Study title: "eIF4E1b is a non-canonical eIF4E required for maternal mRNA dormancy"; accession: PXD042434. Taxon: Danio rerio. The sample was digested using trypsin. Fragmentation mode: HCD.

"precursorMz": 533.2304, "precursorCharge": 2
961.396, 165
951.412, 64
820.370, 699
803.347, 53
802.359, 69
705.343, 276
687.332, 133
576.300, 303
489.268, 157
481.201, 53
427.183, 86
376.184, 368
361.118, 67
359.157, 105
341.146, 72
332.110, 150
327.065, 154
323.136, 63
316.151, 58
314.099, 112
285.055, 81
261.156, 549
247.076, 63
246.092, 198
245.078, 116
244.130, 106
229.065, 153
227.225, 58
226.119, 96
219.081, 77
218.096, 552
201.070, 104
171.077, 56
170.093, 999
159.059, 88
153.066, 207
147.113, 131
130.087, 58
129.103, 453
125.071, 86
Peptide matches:
1) NMDESIDNK	99%
Backbone bonds with an ion: 8 of 8 | Protein: Polyadenylate-binding protein 1-like isoform X1 (pabpc1l, A0AC58G6B4) | Residues: 105-113 | Protein's organism: Danio rerio | Neutral mass: 1064.446 Da | Order not fixed by the main ion series: none
Peaks accounted for: 129.10 [y(1)-H2O], 130.09 [y(1)-NH3], 147.11 [y(1)], 218.10 [a(2)], 219.08 [internal MD-CO], 229.07 [b(2)-NH3], 244.13 [y(2)-NH3], 245.08 [internal DE], 246.09 [b(2)], 247.08 [internal MD], 261.16 [y(2)], 314.10 [internal DES-H2O], 316.15 [internal SID], 332.11 [internal DES], 359.16 [y(3)-NH3], 361.12 [b(3)], 376.18 [y(3)], 489.27 [y(4)], 576.30 [y(5)], 687.33 [y(6)-H2O], 705.34 [y(6)], 802.36 [y(7)-H2O], 803.35 [y(7)-NH3], 820.37 [y(7)], 951.41 [y(8)]